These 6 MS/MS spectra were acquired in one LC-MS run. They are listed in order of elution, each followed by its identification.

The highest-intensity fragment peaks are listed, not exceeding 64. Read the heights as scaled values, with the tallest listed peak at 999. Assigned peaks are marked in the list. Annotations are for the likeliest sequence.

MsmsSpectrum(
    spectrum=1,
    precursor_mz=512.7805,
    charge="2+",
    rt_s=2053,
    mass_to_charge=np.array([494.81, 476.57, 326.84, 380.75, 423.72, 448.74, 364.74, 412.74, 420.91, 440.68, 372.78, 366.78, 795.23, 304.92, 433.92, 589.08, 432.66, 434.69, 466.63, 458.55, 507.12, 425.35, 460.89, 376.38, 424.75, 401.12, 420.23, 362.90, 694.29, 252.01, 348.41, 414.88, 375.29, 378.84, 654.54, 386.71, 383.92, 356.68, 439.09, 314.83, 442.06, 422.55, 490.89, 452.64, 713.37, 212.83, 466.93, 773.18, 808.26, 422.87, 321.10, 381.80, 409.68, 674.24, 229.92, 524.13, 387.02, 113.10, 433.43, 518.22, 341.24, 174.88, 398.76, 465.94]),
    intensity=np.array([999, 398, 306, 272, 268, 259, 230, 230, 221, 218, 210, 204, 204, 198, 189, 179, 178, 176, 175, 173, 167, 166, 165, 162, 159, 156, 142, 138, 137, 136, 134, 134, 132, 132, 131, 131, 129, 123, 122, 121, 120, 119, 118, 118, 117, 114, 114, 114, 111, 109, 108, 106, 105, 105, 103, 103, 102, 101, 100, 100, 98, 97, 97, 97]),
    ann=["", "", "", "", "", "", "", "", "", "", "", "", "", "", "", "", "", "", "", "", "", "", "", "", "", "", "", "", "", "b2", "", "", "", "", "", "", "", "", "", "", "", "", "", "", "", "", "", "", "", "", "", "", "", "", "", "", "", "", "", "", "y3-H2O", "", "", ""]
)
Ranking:
  NHLAETAIR: 85%
Matched intensity: 2%
Bond coverage: 1 of 8
Species: Cupriavidus necator
Precursor neutral mass: 1023.546 Da

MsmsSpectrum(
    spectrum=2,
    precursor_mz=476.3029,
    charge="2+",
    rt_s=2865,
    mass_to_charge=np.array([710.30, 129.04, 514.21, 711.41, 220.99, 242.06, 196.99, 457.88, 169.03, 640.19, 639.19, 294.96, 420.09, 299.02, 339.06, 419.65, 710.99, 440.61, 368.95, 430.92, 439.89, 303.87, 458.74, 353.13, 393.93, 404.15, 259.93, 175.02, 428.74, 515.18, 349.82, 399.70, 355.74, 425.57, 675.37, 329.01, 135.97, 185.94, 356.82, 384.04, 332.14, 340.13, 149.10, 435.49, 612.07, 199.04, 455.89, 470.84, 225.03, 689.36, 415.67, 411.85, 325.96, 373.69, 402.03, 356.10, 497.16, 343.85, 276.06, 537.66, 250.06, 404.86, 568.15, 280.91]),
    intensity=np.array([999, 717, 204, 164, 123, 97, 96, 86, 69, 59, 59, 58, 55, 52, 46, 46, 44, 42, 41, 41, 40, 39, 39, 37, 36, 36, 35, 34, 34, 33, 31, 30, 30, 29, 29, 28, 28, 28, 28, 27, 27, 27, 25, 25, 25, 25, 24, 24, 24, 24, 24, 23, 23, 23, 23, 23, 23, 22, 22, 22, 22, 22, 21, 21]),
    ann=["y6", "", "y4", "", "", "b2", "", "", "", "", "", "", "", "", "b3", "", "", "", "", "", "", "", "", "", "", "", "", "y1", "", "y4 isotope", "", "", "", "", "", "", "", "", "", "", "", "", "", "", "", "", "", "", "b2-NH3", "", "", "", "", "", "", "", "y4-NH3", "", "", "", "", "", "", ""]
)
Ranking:
  IKPVPLER: 99%
Matched intensity: 34%
Bond coverage: 4 of 7
Species: Cupriavidus necator
Precursor neutral mass: 950.591 Da

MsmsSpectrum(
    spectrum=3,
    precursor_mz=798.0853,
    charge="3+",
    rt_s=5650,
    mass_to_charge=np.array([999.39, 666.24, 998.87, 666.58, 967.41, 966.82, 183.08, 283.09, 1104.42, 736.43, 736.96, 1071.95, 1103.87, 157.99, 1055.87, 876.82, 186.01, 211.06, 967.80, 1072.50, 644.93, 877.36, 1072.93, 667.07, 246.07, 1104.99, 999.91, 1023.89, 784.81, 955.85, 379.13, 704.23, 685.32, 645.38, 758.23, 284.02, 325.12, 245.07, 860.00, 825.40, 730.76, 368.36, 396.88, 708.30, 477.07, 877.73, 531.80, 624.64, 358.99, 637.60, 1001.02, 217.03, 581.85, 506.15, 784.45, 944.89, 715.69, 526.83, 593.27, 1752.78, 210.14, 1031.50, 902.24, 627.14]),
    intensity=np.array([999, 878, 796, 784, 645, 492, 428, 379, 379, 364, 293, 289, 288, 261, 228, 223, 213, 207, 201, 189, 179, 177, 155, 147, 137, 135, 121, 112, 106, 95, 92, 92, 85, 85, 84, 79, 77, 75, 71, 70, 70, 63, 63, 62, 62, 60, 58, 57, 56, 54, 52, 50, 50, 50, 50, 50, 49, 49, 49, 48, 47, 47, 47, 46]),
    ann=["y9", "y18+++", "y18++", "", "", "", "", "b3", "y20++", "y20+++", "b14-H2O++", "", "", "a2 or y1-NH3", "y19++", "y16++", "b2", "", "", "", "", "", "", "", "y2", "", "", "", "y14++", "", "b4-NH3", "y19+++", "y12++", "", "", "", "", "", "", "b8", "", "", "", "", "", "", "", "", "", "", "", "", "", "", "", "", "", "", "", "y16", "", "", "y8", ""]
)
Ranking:
  NAPLPM[Oxidation]NAAQVNRPTLAELEAR: 90%
Matched intensity: 47%
Bond coverage: 9 of 21
Species: Cupriavidus necator
Precursor neutral mass: 2391.234 Da

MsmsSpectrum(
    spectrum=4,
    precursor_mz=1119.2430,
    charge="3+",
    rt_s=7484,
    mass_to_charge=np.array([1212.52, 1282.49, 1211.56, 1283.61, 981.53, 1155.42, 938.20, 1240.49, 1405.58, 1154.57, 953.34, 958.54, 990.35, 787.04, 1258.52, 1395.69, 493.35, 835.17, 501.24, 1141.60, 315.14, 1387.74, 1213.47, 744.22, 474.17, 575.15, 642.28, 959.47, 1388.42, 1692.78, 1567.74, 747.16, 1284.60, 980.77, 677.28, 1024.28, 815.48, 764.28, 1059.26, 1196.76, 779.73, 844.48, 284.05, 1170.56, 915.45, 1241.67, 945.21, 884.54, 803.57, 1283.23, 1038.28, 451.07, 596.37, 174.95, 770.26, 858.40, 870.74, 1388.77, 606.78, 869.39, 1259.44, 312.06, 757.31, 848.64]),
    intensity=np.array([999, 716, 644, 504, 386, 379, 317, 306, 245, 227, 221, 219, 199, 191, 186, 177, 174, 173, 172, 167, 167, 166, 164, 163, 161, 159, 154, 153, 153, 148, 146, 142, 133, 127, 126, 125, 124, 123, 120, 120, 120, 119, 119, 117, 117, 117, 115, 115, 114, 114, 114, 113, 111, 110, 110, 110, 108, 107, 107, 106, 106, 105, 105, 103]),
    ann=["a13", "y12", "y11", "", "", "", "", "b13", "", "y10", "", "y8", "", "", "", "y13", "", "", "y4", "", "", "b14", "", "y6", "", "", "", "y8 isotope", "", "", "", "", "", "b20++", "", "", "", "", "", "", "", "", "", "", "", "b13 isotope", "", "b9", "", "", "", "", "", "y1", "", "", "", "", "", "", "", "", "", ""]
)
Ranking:
  ATGAVKLNEADVAFDDTANGIAGPVTLQDQVVR: 90%
Matched intensity: 36%
Bond coverage: 11 of 32
Species: Cupriavidus necator
Precursor neutral mass: 3354.707 Da

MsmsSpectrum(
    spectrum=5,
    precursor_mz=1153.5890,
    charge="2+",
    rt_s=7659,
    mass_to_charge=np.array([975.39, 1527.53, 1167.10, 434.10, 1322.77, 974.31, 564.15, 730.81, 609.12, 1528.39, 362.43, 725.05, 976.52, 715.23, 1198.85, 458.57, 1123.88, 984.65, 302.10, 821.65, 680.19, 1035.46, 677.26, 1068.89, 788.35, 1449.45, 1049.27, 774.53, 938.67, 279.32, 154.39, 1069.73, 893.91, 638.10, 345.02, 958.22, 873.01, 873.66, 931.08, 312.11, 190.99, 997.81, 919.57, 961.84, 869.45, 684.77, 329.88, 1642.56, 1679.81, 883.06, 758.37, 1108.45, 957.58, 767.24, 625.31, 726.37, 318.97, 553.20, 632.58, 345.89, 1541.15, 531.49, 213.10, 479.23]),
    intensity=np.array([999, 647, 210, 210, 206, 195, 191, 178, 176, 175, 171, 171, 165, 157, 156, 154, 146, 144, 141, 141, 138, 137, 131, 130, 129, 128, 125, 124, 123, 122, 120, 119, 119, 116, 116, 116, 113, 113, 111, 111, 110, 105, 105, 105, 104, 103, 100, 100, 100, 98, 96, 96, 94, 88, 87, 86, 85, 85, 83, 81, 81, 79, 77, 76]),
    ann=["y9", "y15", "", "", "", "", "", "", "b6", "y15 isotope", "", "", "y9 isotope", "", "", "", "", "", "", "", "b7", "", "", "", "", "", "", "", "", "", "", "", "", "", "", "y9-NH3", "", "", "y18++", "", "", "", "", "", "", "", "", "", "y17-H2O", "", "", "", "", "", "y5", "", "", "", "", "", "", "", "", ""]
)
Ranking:
  VAFAGYAVPAEGVVPPGVDYAEK: 90%
Matched intensity: 29%
Bond coverage: 6 of 22
Precursor neutral mass: 2305.163 Da

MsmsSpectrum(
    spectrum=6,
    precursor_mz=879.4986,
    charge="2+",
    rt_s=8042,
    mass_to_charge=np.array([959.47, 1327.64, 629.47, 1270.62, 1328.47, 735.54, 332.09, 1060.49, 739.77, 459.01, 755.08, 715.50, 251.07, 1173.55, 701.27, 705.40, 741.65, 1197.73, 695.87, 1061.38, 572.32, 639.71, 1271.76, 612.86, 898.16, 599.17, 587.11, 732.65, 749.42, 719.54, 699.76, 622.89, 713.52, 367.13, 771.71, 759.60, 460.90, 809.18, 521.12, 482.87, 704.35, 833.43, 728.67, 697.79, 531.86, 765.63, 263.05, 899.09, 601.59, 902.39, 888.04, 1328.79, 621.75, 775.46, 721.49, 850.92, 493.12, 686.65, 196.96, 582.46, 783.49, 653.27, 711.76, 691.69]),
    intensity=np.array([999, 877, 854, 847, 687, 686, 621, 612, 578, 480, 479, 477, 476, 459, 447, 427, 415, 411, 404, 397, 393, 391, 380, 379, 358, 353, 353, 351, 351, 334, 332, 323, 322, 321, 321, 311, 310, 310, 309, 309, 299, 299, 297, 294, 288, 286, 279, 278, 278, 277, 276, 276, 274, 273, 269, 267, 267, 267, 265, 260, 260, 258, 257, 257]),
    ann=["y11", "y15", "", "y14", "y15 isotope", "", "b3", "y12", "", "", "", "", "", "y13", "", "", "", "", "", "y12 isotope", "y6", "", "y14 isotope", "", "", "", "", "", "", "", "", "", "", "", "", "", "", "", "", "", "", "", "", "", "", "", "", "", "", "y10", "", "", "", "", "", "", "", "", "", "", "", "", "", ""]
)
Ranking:
  IAFVGPLTGGVSSIGLGGR: 99%
Matched intensity: 26%
Bond coverage: 8 of 18
Species: Cupriavidus necator
Precursor neutral mass: 1756.983 Da

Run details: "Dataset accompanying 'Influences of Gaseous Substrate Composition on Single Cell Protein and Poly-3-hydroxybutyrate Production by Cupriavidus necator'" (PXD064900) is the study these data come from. Sample: Cupriavidus necator H16. The sample: strain: H16 (ATCC 17699); material: cell pellet; medium: defined minimal medium DSM 55 modified. Protease: trypsin. Mass spectrometer used: Orbitrap Fusion Lumos. Expect fragment mass errors of up to 0.5 m/z.